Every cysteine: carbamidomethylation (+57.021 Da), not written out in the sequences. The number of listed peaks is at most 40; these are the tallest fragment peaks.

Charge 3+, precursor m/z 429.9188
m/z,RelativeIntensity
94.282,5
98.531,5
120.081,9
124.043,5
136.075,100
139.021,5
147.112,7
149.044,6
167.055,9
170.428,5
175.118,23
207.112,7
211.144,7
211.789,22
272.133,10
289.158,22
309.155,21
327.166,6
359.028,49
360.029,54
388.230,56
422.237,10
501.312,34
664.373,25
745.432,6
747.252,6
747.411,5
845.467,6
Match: LPAGTIAYLVNR (prob. 99%)
Chemical formula: C59H98N16O16
Calculated monoisotopic mass: 1286.7347 Da
Matched intensity: 56%
Cleavages seen: 6 of 11
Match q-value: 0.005
Measured neutral mass: 1286.735 Da
Fragment ions:
ion	m/z
y1	175.118
y2	289.158
y3	388.230
y4	501.312
y5	664.373
b2	211.144
y2-NH3	272.133
b5-H2O	422.237
PAGT internal	327.166
immonium Y	136.075

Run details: Experimental condition: organism: human gut metagenome; material: feces. The protein sample was treated with trypsin for digestion. Acquired on Q Exactive HF.